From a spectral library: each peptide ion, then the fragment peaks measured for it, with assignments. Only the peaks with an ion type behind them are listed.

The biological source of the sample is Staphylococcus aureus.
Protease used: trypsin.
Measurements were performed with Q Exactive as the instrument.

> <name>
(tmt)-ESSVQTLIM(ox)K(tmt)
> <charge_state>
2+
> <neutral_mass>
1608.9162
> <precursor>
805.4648
     Ion m/z           RA   assignment
    1251.715            6           y9
    1187.719           23     y9-CH4SO
    1170.657           12     b9-CH4SO
    1100.687           10     y8-CH4SO
    1087.618           47           b8
    1059.624           28           a8
    1013.654           10     y7-CH4SO
     978.580            6           y6
     974.534           58           b7
     956.523           17       b7-H2O
     946.538           10           a7
     914.586           26     y6-CH4SO
     861.450           46           b6
     850.526            6           y5
     843.439           10       b6-H2O
     833.455            7           a6
     786.527           27     y5-CH4SO
     760.403           42           b5
     749.479            6           y4
     732.406            7           a5
     685.480           19     y4-CH4SO
     636.395           10           y3
     632.344           38           b4
     604.350           22           a4
     572.396           32     y3-CH4SO
     533.276           36           b3
     523.311           13           y2
     505.281           10           a3
     459.312           54     y2-CH4SO
     446.244           20           b2
     418.250            6           a2
     376.275           42           y1
     359.212           38           b1
     331.217           19           a1
     230.170          100      tag ion
ID confidence: almost certain, 99%

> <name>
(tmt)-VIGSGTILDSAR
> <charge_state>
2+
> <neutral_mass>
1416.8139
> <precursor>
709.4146
     Ion m/z           RA   assignment
    1089.589           51          y11
    1085.641           30           b9
     976.506           30          y10
     970.613            7           b8
     919.483            7           y9
     857.529           19           b7
     839.518            5       b7-H2O
     832.450            6           y8
     829.536            4           a7
     744.445           32           b6
     726.433            9       b6-H2O
     716.447            5           a6
     643.398            7           b5
     586.377            6           b4
     499.344            9           b3
     448.215            5           y4
     442.323           17           b2
     414.328            4           a2
     333.188           79           y3
     329.239           54           b1
     316.163            5       y3-NH3
     301.244           36           a1
     246.156            4           y2
     230.170          100      tag ion
     229.130            6       y2-NH3
     175.119           48           y1
     158.092           14       y1-NH3
     112.087            6 immonium R-NH3
ID confidence: almost certain, 99%

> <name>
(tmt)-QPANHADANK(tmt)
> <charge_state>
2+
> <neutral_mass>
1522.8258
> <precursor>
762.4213
     Ion m/z           RA   assignment
    1166.612          100           y9
    1069.559            5           y8
    1034.522            5           b8
     998.523           12           y7
     981.498            3       y7-NH3
     963.485           21           b7
     946.457            4       b7-NH3
     884.478           19           y6
     848.457            8           b6
     777.421           14           b5
     753.907           16      p-NH3++
     753.415            3      p-H2O++
     749.426            5           a5
     747.420           31           y5
     676.382           27           y4
     640.362           16           b4
     612.367            3           a4
     606.263           12 PANHAD internal
     575.296            7     y9-NH3++
     574.804            3     y9-H2O++
     561.356           47           y3
     535.284            3         y8++
     526.319           12           b3
     499.765            5         y7++
     498.324            3           a3
     491.235            7 PANHA internal
     490.318           12           y2
     473.294            3       y2-NH3
     455.281            4           b2
     442.743            6         y6++
     420.199            6 PANH internal
     376.276           15           y1
     358.229           87           b1
     330.234           39           a1
     283.140            5 PAN internal
     252.109            3  NH internal
     230.170           70      tag ion
     110.072            4   immonium H
ID confidence: almost certain, 99%

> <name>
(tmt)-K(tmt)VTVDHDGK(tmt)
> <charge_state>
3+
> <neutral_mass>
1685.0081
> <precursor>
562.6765
     Ion m/z           RA   assignment
    1310.747            4           b8
    1253.725           26           b7
    1138.699            8           b6
    1110.704            5           a6
    1099.598            6           y8
    1001.639          100           b5
    1000.527            5           y7
     899.478            4           y6
     886.612           10           b4
     858.618           11           a4
     843.513            5          p++
     800.410           17           y5
     787.544           26           b3
     769.533            4       b3-H2O
     759.549            7           a3
     685.383           48           y4
     658.502           10           a2
     587.428           13           b1
     559.433            7           a1
     548.324           29           y3
     433.297           54           y2
     376.276            6           y1
     253.093            6  DH internal
     230.170           40      tag ion
     110.072           12   immonium H
ID confidence: almost certain, 99%

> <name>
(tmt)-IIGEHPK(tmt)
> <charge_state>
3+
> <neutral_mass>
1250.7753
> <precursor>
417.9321
     Ion m/z           RA   assignment
     909.534            1           y6
     796.451            1           y5
     779.460            7           b5
     751.466            6           a5
     642.401           51           b4
     614.407           23           a4
     610.386            3           y3
     513.359           21           b3
     473.328           84           y2
     456.338            9           b2
     428.343            1           a2
     376.275           27           y1
     343.254           15           b1
     324.130            1 GEH internal
     315.259            7           a1
     267.109            1  EH internal
     235.119            1  HP internal
     230.170           28      tag ion
     110.071          100   immonium H
     102.055            3   immonium E
ID confidence: almost certain, 99%